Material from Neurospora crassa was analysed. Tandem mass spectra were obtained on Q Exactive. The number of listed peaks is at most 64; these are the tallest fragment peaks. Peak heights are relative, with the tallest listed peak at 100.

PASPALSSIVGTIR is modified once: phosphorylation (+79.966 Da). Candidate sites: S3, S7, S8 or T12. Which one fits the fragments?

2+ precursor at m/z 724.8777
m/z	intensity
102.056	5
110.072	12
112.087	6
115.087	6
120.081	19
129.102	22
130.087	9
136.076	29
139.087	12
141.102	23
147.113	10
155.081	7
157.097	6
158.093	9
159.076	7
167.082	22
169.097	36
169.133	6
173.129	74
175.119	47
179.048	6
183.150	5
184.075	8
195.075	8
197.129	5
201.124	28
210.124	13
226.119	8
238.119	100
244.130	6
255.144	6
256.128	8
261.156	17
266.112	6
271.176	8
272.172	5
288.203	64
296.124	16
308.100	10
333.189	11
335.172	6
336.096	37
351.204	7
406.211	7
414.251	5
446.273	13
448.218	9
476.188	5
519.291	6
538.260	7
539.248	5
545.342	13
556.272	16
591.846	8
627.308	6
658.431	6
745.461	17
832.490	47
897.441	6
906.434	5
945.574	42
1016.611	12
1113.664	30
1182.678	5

The modification resides on S3; written in full, PAS(+79.97)PALSSIVGTIR. Supporting ion data: b3 at 336.096, y8 at 832.490 and y9 at 945.574. Fit: S3, not S7. The modification must be on S3, not on S8, to fit b3 at 336.096, y8 at 832.490 and y9 at 945.574. Agreement with b3 at 336.096, y8 at 832.490 and y9 at 945.574 is found for S3 but not for T12.

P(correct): 0.99
Peak labels:
112.09: imm(R-NH3)
129.10: int(VG-CO)
141.10: a2
157.10: int(VG)
158.09: y1-NH3
159.08: int(GT)
169.10: b2
173.13: int(LS-CO)
175.12: y1
201.12: int(LS)
238.12: b3-H3PO4
271.18: y2-NH3
288.20: y2
308.10: a3
335.17: b4-H3PO4
336.10: b3
406.21: b5-H3PO4
446.27: y4
519.29: b6-H3PO4
545.34: y5
591.85: y12-H3PO4++
658.43: y6
745.46: y7
832.49: y8
945.57: y9
1016.61: y10
1113.66: y11
1182.68: y12-H3PO4